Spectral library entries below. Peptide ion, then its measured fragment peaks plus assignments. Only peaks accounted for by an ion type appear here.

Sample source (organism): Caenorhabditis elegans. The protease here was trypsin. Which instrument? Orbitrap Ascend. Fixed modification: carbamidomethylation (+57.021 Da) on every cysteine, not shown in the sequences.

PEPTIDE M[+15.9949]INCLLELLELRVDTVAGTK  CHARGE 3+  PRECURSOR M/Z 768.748
129.10 (Intensität 3) y1-18
130.09 (Intensität 1) y1-17
147.11 (Intensität 3) y1
197.13 (Intensität 3) b2-64
233.13 (Intensität 55) a2
243.13 (Intensität 2) internal LE
248.16 (Intensität 2) y2
261.13 (Intensität 20) b2
275.08 (Intensität 4) internal NC
305.18 (Intensität 6) y3
311.17 (Intensität 3) b3-64
358.21 (Intensität 1) y4-18
375.17 (Intensität 9) b3
376.22 (Intensität 6) y4
388.17 (Intensität 5) internal INC
471.20 (Intensität 2) b4-64
475.29 (Intensität 1) y5
501.25 (Intensität 2) internal INCL
530.31 (Intensität 5) y10(2+)
535.20 (Intensität 5) b4
576.34 (Intensität 6) y6
594.83 (Intensität 5) y11(2+)
648.28 (Intensität 2) b5
651.37 (Intensität 8) y12(2+)
682.04 (Intensität 1) y18(3+)
691.36 (Intensität 2) y7
707.92 (Intensität 16) y13(2+)
747.42 (Intensität 26) p-64(3+)
762.74 (Intensität 3) p-18(3+)
763.08 (Intensität 12) p-17(3+)
772.44 (Intensität 28) y14(2+)
790.43 (Intensität 2) y8
819.98 (Intensität 1) y15-18(2+)
828.98 (Intensität 41) y15(2+)
885.52 (Intensität 22) y16(2+)
890.41 (Intensität 2) b7
946.53 (Intensität 1) y9
956.53 (Intensität 2) y17-18(2+)
965.54 (Intensität 37) y17(2+)
1013.55 (Intensität 4) y18-18(2+)
1014.05 (Intensität 11) y18-17(2+)
1022.56 (Intensität 100) y18(2+)
1059.61 (Intensität 2) y10
1070.58 (Intensität 1) y19-17(2+)
1079.10 (Intensität 8) y19(2+)
1188.66 (Intensität 2) y11
1301.74 (Intensität 4) y12
1397.80 (Intensität 1) y13-17
1414.83 (Intensität 3) y13
1543.86 (Intensität 4) y14
1656.95 (Intensität 2) y15
Probability: 0.99

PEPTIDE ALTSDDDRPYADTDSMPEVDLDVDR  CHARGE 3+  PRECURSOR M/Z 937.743
157.13 (Intensität 7) a2
175.12 (Intensität 8) y1
185.13 (Intensität 7) b2
199.11 (Intensität 3) internal PE-28
227.10 (Intensität 8) internal PE
286.18 (Intensität 3) b3
304.11 (Intensität 2) internal TSD
389.21 (Intensität 3) y3
529.26 (Intensität 47) y9(2+)
617.33 (Intensität 6) y5
732.35 (Intensität 10) y6
768.83 (Intensität 7) b14(2+)
803.34 (Intensität 16) b15-18(2+)
812.34 (Intensität 16) b15(2+)
831.43 (Intensität 15) y7
868.85 (Intensität 5) b16-18(2+)
874.39 (Intensität 4) b8
877.86 (Intensität 3) b16(2+)
960.47 (Intensität 5) y8
1057.51 (Intensität 100) y9
1205.55 (Intensität 4) b11
1263.53 (Intensität 4) y22(2+)
1264.04 (Intensität 7) y22(2+)+i
1275.59 (Intensität 9) y11
1314.05 (Intensität 8) y23(2+)
1314.56 (Intensität 15) y23(2+)+i
1320.57 (Intensität 6) b12
1605.68 (Intensität 5) b15-18
1623.68 (Intensität 9) b15
1754.72 (Intensität 18) b16
Probability: 0.99

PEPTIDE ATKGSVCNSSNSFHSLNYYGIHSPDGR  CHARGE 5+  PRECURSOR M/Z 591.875
110.07 (Intensität 13) imm H
120.08 (Intensität 9) imm F
133.04 (Intensität 20) imm C(cam)
136.08 (Intensität 30) imm Y
145.10 (Intensität 12) a2
173.09 (Intensität 10) b2
175.12 (Intensität 15) y1
232.14 (Intensität 64) y2
334.66 (Intensität 24) y6(2+)
352.67 (Intensität 9) b7(2+)
444.22 (Intensität 17) y4
445.24 (Intensität 12) b5
453.21 (Intensität 14) b9(2+)
526.30 (Intensität 18) b6-18
531.25 (Intensität 35) y5
544.31 (Intensität 51) b6
588.28 (Intensität 15) y15(3+)
588.47 (Intensität 25) p-17(5+)
588.67 (Intensität 35) p-17(5+)+i
588.87 (Intensität 24) p-17(5+)+2i
589.07 (Intensität 19) p-17(5+)+3i
639.79 (Intensität 10) y11(2+)
655.30 (Intensität 38) y17(3+)
668.31 (Intensität 34) y6
684.32 (Intensität 89) y18(3+)
713.33 (Intensität 57) y19(3+)
739.86 (Intensität 23) y13(2+)
751.34 (Intensität 62) y20(3+)
751.68 (Intensität 100) y20(3+)+i
808.39 (Intensität 11) y14(2+)
808.88 (Intensität 13) y14(2+)+i
809.39 (Intensität 15) y14(2+)+2i
838.42 (Intensität 16) y8
Probability: 0.99

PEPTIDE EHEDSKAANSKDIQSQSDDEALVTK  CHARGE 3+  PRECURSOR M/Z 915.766
129.10 (Intensität 6) y1-18
147.11 (Intensität 7) y1
201.12 (Intensität 3) internal VT
216.13 (Intensität 3) internal SK
230.15 (Intensität 4) y2-18
248.16 (Intensität 20) y2
249.10 (Intensität 11) b2-18
267.11 (Intensität 19) b2
347.23 (Intensität 8) y3
378.14 (Intensität 5) b3-18
396.15 (Intensität 12) b3
493.17 (Intensität 11) b4-18
511.18 (Intensität 9) b4
531.35 (Intensität 4) y5
580.20 (Intensität 4) b5-18
590.27 (Intensität 5) b11-18(2+)
599.28 (Intensität 3) b11(2+)
647.79 (Intensität 11) b12-18(2+)
656.79 (Intensität 6) b12(2+)
660.39 (Intensität 6) y6
704.33 (Intensität 13) b13-18(2+)
708.29 (Intensität 3) b6-18
713.34 (Intensität 10) b13(2+)
726.31 (Intensität 5) b6
768.36 (Intensität 4) b14-18(2+)
768.86 (Intensität 5) b14-17(2+)
769.36 (Intensität 5) b14-17(2+)+i
775.42 (Intensität 6) y7
777.36 (Intensität 16) b14(2+)
779.33 (Intensität 5) b7-18
820.88 (Intensität 5) b15(2+)
850.37 (Intensität 4) b8-18
868.38 (Intensität 4) b8
872.75 (Intensität 4) y24(3+)
876.40 (Intensität 7) b16-17(2+)
884.91 (Intensität 4) b16(2+)
890.45 (Intensität 5) y8
909.76 (Intensität 100) p-18(3+)
939.45 (Intensität 6) y17(2+)
974.97 (Intensität 7) y18(2+)
977.49 (Intensität 14) y9
985.94 (Intensität 3) b18(2+)
986.44 (Intensität 5) b18(2+)+i
1010.49 (Intensität 12) y19(2+)
1034.94 (Intensität 3) b19-17(2+)
1043.45 (Intensität 6) b19(2+)
1105.53 (Intensität 4) y10
1106.54 (Intensität 4) y10+i
1107.97 (Intensität 3) b20(2+)
1118.06 (Intensität 13) y21(2+)
1134.47 (Intensität 5) b21-18(2+)
1134.99 (Intensität 6) b21-17(2+)
1143.50 (Intensität 9) b21(2+)
1175.57 (Intensität 13) y22(2+)
1191.52 (Intensität 6) b22-17(2+)
1192.57 (Intensität 32) y11
1197.54 (Intensität 4) b11
1200.03 (Intensität 13) b22(2+)
1231.09 (Intensität 4) y23-18(2+)
1240.09 (Intensität 14) y23(2+)
1240.59 (Intensität 26) y23(2+)+i
1249.57 (Intensität 9) b23(2+)
1303.61 (Intensität 8) y12-17
1320.62 (Intensität 14) y12
1433.72 (Intensität 6) y13
1548.75 (Intensität 7) y14
Probability: 0.99

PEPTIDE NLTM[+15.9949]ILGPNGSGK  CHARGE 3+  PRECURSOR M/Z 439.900
129.10 (Intensität 33) y1-18
130.09 (Intensität 22) y1-17
147.11 (Intensität 39) y1
200.14 (Intensität 24) a2
204.13 (Intensität 9) y2
228.13 (Intensität 10) b2
269.13 (Intensität 4) internal GPN
280.15 (Intensität 15) y6(2+)
291.17 (Intensität 6) y3
308.66 (Intensität 8) y7(2+)
311.17 (Intensität 12) b3-18
329.18 (Intensität 4) b3
348.19 (Intensität 18) y4
362.18 (Intensität 9) internal LTM[+15.9949]
458.21 (Intensität 21) b4-18
462.23 (Intensität 18) y5
476.22 (Intensität 17) b4
541.27 (Intensität 5) y6-18
559.28 (Intensität 27) y6
561.30 (Intensität 11) a5
571.29 (Intensität 7) b5-18
589.30 (Intensität 22) b5
598.30 (Intensität 9) y7-18
599.28 (Intensität 7) y7-17
616.30 (Intensität 100) y7
729.39 (Intensität 19) y8
842.47 (Intensität 6) y9
Probability: 0.99